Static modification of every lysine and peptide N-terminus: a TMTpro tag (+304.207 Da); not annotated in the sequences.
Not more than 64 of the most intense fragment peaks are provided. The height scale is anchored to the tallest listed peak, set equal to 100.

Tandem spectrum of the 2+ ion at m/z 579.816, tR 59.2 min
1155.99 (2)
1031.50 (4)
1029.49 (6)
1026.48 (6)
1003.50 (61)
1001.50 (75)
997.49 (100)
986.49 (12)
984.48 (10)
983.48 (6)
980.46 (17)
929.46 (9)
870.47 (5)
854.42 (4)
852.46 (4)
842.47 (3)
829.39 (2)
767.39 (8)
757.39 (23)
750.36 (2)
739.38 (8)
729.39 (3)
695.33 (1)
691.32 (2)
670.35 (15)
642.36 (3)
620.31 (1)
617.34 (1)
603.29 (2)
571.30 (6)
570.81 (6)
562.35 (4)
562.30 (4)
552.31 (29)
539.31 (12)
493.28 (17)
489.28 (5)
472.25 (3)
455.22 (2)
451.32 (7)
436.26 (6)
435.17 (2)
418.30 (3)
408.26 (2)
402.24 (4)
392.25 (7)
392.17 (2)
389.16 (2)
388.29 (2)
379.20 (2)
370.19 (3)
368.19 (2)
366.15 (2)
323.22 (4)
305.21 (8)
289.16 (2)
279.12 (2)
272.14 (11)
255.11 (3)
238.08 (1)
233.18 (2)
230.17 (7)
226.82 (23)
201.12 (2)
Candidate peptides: {"SFMSLNR": 0.99}
Formula: C44[13C]7H84N12[15N]2O14S; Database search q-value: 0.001; Taxon: Bdellovibrio bacteriovorus; Precursor neutral mass: 1157.617 Da
Fragment ions:
1155.99 (2) "none"
1031.50 (4) "none"
1029.49 (6) "none"
1026.48 (6) "none"
1003.50 (61) "none"
1001.50 (75) "none"
997.49 (100) "none"
986.49 (12) "none"
984.48 (10) "none"
983.48 (6) "none"
980.46 (17) "none"
929.46 (9) "none"
870.47 (5) "b5"
854.42 (4) "none"
852.46 (4) "b5-H2O"
842.47 (3) "a5"
829.39 (2) "none"
767.39 (8) "y6"
757.39 (23) "b4"
750.36 (2) "y6-NH3"
739.38 (8) "b4-H2O"
729.39 (3) "a4"
695.33 (1) "none"
691.32 (2) "none"
670.35 (15) "b3"
642.36 (3) "a3"
620.31 (1) "y5"
617.34 (1) "none"
603.29 (2) "y5-NH3"
571.30 (6) "prec-NH3++"
570.81 (6) "prec-H2O++"
562.35 (4) "none"
562.30 (4) "none"
552.31 (29) "none"
539.31 (12) "b2"
493.28 (17) "none"
489.28 (5) "y4"
472.25 (3) "y4-NH3"
455.22 (2) "none"
451.32 (7) "none"
436.26 (6) "none"
435.17 (2) "none"
418.30 (3) "none"
408.26 (2) "none"
402.24 (4) "y3"
392.25 (7) "b1"
392.17 (2) "none"
389.16 (2) "none"
388.29 (2) "none"
379.20 (2) "none"
370.19 (3) "none"
368.19 (2) "none"
366.15 (2) "internal FMS"
323.22 (4) "none"
305.21 (8) "tag ion"
289.16 (2) "y2"
279.12 (2) "none"
272.14 (11) "y2-NH3"
255.11 (3) "none"
238.08 (1) "none"
233.18 (2) "none"
230.17 (7) "none"
226.82 (23) "none"
201.12 (2) "none"

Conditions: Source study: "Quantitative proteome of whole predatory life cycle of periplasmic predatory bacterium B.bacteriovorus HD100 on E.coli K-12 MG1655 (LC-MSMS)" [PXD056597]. The sample derives from Bdellovibrio bacteriovorus HD100. Sample details: strain: HD100 and K-12 MG1655; material: cell pellet; genotype: wild type; medium: Ca/HEPES buffer. Proteins were cut into peptides with trypsin. Instrument for these spectra: Orbitrap Fusion Lumos.